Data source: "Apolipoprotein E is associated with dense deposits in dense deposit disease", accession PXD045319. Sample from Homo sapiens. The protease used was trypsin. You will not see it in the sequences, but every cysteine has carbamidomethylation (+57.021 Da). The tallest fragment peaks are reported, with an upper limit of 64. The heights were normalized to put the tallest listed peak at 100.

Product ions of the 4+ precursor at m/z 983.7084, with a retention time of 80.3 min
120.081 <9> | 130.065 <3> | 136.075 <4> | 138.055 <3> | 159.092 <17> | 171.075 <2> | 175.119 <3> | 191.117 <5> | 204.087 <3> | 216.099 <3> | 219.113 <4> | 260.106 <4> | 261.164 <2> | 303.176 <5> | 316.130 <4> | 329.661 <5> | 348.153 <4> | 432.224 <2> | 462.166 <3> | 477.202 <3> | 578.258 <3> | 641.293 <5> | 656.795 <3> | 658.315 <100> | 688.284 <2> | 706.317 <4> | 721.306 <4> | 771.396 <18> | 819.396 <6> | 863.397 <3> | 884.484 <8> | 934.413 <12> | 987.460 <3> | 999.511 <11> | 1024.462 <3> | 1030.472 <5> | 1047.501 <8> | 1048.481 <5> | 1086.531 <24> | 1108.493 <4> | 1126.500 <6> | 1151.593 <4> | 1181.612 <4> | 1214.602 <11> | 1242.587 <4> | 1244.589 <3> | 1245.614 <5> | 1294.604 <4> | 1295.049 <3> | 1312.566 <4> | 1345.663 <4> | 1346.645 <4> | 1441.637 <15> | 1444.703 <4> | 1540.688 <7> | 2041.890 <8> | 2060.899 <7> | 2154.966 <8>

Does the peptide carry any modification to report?
No modification to report.

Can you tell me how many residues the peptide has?
36 residues in total.

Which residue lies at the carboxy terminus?
R = arginine.

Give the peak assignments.
y(1)+ +R 175.119, y(2)+ +Q 303.176, y(3)+ +E 432.224, y(5)+ +PE 658.315, y(5)++ 329.661, y(6)+ +I 771.396, y(7)+ +L 884.484, y(8)+ +D 999.511, y(9)+ +S 1086.531, y(10)+ +Q 1214.602, y(11)+ +M 1345.663, y(12)+ +V 1444.703, b(2)+ +AF 219.113, b(3)+ +E 348.153, b(4)+ +E 477.202, b(6)+ +TQ 706.317, b(7)+ +I 819.396, b(8)+ +D 934.413, b(9)+ +I 1047.501, b(21)++ 1030.472, y(5)-NH3+ 641.293, b(6)-H2O+ 688.284, b(21)-H2O+ 2041.890, b(22)-H2O+ 2154.966, a(2)+ 191.117, int QS 216.099, int MQ 260.106, int WE 316.130, int MQSD 462.166, imm F 120.081, imm W 159.092

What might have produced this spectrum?
AFEETQIDIPGGGSHGGSTMSLWEVMQSDLIPEEQR
P(correct): 0.99

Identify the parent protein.
Plectin (PLEC, Q15149), residues 3703 to 3738.

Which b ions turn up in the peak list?
b2, b3, b4, b6, b7, b8, b9 and b21.

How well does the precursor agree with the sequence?
Taking 983.7083 as the calculated m/z, the error equals +0.1 ppm.